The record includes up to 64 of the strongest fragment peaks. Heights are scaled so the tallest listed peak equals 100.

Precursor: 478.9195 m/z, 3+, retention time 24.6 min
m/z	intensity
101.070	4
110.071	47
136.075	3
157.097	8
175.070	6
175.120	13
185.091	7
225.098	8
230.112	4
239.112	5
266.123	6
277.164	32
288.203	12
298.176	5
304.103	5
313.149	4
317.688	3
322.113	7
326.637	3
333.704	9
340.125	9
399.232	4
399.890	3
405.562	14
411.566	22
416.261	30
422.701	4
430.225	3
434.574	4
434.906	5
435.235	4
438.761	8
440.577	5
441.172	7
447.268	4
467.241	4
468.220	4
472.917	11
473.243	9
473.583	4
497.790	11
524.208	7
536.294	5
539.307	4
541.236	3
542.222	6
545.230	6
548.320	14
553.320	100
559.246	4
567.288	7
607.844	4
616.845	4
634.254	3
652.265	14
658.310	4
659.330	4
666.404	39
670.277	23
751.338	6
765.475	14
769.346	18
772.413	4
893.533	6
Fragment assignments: 175.120 y1, 288.203 y2, 416.261 y3, 553.320 y4, 277.164 y4++, 666.404 y5, 333.704 y5++, 765.475 y6, 893.533 y7, 447.268 y7++, 497.790 y8++, 548.320 y9++, 616.845 y10++, 411.566 y10+++, 440.577 y11+++, 340.125 b3, 441.172 b4, 542.222 b5, 670.277 b6, 769.346 b7, 399.232 y3-NH3, 536.294 y4-NH3, 438.761 y7-NH3++, 539.307 y9-H2O++, 607.844 y10-H2O++, 322.113 b3-H2O, 524.208 b5-H2O, 652.265 b6-H2O, 326.637 b6-H2O++, 751.338 b7-H2O, 175.070 a2, 472.917 precursor-H2O+++, 473.243 precursor-NH3+++, 225.098 int SH, 230.112 int TQ, 239.112 int HT, 266.123 int HQ, 468.220 int HTTQ, 101.070 Q immonium, 110.071 H immonium
Interpretation: DSHTTQVIHQLR
Assignment confidence: 0.99
Chemical formula: C60H99N21O20
Calculated monoisotopic mass: 1433.7375 Da
Mass error: -0.6 ppm
Matched intensity: 82%
Backbone bonds with an ion: 11 of 11
Observed mass: 1433.737 Da

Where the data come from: The sample: run type: standard. The technique used to fragment the peptides was HCD. Origin: chemical peptide synthesis.